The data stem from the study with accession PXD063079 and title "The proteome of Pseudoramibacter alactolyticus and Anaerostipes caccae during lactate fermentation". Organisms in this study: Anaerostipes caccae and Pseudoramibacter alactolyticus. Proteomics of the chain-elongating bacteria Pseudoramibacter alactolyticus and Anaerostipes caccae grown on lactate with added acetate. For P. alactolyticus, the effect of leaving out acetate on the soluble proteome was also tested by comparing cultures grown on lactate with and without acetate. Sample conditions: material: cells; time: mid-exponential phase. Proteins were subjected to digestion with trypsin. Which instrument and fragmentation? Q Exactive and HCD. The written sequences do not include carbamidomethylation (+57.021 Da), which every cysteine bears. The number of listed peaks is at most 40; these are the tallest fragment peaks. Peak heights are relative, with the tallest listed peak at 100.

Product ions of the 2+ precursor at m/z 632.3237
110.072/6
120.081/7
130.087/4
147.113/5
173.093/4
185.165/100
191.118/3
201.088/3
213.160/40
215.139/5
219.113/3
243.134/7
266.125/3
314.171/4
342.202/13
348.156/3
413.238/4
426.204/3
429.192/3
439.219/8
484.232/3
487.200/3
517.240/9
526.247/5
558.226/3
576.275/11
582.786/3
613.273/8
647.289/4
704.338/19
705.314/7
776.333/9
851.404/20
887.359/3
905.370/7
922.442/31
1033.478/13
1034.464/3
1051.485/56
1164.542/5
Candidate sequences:
- VIEAFAGHYEK (prob. 99%)
Molecular formula: C59H86N14O17; Monoisotopic mass: 1262.6295 Da; Precursor mass error: +2.6 ppm; Intensity explained: 88%; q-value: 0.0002; Protein's organism: Anaerostipes caccae; Observed mass: 1262.633 Da
Peak labels:
110.072/6 immonium H
120.081/7 immonium F
130.087/4 y1-NH3+
147.113/5 y1+
173.093/4 int EA-CO
185.165/100 a2+
191.118/3 int AF-CO
201.088/3 int EA
213.160/40 b2+
215.139/5 int IE-CO
219.113/3 int AF
243.134/7 int IE
266.125/3 int AGH
314.171/4 int IEA
342.202/13 b3+
348.156/3 int EAF
413.238/4 b4+
426.204/3 y7++
429.192/3 unassigned
439.219/8 y3+
484.232/3 unassigned
487.200/3 unassigned
517.240/9 y9-H2O++
526.247/5 y9++
558.226/3 unassigned
576.275/11 y4+
582.786/3 y10++
613.273/8 unassigned
647.289/4 unassigned
704.338/19 y6+
705.314/7 unassigned
776.333/9 unassigned
851.404/20 y7+
887.359/3 unassigned
905.370/7 unassigned
922.442/31 y8+
1033.478/13 y9-H2O+
1034.464/3 y9-NH3+
1051.485/56 y9+
1164.542/5 unassigned